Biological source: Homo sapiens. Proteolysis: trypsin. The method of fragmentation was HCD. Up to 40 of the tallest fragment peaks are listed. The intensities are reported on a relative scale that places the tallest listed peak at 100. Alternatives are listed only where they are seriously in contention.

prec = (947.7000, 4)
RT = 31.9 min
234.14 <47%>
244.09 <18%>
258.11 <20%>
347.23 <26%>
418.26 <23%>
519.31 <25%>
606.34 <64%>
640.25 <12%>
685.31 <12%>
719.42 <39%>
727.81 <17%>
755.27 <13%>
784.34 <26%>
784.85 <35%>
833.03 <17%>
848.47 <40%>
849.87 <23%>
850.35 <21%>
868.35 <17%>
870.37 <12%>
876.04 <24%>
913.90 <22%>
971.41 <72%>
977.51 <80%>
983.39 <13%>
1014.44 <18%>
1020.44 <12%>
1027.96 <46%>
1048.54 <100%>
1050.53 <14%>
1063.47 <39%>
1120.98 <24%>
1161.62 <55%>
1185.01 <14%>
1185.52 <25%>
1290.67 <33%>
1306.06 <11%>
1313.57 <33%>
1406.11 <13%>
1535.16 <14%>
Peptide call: AAHDNMDIDKVDELMQDIADQQELAEEISTAISK selected as M+1 (probable, 90%)
Mods: none; Theoretical neutral mass: 3785.7612 Da; Explained intensity: 91%; Bonds covered: 24 of 33; Species: Homo sapiens
Assignments:
mz,ion
234.14,y2
347.23,y3
418.26,y4
519.31,y5
606.34,y6
719.42,y7
848.47,y8
977.51,y9
1048.54,y10
1161.62,y11
1290.67,y12
640.25,b6
755.27,b7
868.35,b8
983.39,b9
727.81,b13^2
784.34,b14^2
849.87,b15^2
913.90,b16^2
971.41,b17^2
1027.96,b18^2
1063.47,b19^2
1120.98,b20^2
1185.01,b21^2
833.03,b22^3
1313.57,b23^2
876.04,b23^3
850.35,b8-H2O
244.09,internal QD
258.11,internal QE
784.85,b14^2 M+1
1185.52,b21^2 M+1